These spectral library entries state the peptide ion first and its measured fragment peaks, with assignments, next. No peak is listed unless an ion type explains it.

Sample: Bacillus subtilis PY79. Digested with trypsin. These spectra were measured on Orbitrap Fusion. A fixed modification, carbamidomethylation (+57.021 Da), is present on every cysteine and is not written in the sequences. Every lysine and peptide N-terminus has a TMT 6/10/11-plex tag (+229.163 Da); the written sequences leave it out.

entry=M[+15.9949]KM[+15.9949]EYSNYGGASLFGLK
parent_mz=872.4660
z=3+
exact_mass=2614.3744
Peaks
120.081 = 0.077 imm. F
136.076 = 0.120 imm. Y
230.171 = 0.725 cleaved tag
376.277 = 0.654 y1
489.362 = 0.275 y2
546.383 = 1.000 y3
693.452 = 0.935 y4
806.537 = 0.257 y5
893.568 = 0.380 y6
964.606 = 0.119 y7
1021.626 = 0.188 y8
1078.649 = 0.388 y9
1109.607 = 0.114 b5-CH4SO
1196.642 = 0.150 b6-CH4SO
1241.711 = 0.107 y10
1473.749 = 0.094 b8-CH4SO
1530.770 = 0.101 b9-CH4SO
1587.790 = 0.298 b10-CH4SO
1658.830 = 0.167 b11-CH4SO
1745.863 = 0.174 b12-CH4SO
P(correct): 99%